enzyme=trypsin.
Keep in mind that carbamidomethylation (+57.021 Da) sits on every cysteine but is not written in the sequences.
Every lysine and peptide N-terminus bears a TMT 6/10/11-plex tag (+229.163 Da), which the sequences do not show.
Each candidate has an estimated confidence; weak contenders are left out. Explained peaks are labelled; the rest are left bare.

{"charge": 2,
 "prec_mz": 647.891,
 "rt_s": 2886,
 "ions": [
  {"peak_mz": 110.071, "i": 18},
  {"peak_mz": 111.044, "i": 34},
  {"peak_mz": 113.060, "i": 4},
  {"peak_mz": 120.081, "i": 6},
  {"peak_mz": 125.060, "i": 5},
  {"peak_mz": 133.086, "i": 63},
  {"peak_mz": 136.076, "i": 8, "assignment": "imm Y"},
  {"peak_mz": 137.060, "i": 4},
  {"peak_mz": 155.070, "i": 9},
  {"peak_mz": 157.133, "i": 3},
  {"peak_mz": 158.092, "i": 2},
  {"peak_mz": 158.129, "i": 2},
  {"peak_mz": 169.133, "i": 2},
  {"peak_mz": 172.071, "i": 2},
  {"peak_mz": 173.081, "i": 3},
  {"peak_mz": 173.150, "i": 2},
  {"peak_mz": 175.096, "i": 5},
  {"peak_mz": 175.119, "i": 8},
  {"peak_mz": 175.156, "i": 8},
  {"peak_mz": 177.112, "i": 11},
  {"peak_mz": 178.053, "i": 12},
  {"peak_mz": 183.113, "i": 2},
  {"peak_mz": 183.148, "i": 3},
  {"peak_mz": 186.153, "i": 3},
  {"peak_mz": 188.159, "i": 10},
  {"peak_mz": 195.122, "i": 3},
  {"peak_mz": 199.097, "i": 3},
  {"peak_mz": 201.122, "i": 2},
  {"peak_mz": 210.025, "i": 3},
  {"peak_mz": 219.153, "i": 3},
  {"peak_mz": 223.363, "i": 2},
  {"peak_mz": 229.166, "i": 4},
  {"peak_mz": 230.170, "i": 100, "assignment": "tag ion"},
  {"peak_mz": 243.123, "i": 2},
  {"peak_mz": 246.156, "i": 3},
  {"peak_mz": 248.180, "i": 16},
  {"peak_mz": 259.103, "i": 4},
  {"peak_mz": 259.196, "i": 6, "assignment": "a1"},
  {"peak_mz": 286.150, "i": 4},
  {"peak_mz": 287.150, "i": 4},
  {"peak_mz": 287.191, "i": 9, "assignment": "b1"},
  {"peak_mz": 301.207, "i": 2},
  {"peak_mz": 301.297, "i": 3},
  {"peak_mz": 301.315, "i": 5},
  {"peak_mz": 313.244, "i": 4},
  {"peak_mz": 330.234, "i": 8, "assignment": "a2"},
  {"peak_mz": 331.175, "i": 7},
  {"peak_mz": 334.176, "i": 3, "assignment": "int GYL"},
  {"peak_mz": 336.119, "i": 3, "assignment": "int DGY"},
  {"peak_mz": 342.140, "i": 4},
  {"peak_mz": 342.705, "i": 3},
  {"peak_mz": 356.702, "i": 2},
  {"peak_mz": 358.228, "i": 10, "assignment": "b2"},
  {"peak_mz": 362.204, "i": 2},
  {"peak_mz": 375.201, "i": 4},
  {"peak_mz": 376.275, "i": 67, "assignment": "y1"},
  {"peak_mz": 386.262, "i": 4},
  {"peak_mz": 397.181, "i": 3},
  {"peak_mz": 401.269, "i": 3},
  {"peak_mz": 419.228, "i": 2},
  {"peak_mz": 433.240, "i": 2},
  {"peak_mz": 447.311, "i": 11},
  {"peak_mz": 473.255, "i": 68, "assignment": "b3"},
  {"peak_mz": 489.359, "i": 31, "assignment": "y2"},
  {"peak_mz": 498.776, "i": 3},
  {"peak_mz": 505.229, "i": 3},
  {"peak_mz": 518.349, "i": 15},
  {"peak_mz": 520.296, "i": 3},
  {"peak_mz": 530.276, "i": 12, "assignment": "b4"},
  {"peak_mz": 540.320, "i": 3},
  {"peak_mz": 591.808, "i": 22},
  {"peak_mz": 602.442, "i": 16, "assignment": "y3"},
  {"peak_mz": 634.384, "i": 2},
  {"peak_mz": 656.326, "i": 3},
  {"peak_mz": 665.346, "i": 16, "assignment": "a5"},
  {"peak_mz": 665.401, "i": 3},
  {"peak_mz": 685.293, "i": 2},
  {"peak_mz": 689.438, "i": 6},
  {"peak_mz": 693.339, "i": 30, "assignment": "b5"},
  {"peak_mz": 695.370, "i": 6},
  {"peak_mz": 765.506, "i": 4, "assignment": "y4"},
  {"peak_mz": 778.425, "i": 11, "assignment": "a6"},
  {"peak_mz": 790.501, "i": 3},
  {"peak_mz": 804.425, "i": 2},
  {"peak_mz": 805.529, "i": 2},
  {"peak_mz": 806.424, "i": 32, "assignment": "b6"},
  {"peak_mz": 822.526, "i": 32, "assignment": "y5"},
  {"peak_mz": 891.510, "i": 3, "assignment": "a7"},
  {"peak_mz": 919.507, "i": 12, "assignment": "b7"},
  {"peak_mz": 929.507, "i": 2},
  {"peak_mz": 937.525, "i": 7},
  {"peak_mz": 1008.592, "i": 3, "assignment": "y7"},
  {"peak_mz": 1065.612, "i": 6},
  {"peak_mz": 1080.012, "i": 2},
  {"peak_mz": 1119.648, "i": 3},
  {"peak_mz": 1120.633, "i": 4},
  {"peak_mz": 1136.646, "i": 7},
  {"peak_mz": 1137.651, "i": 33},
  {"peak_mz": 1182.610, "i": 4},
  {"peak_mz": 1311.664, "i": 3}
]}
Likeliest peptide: GADGYLLK (near certain)
Chemical formula: C54[13C]8H101N11[15N]2O16 | Monoisotopic mass: 1293.7698 Da | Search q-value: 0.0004 | Precursor neutral mass: 1293.767 Da | Order not fixed by the main ion series: none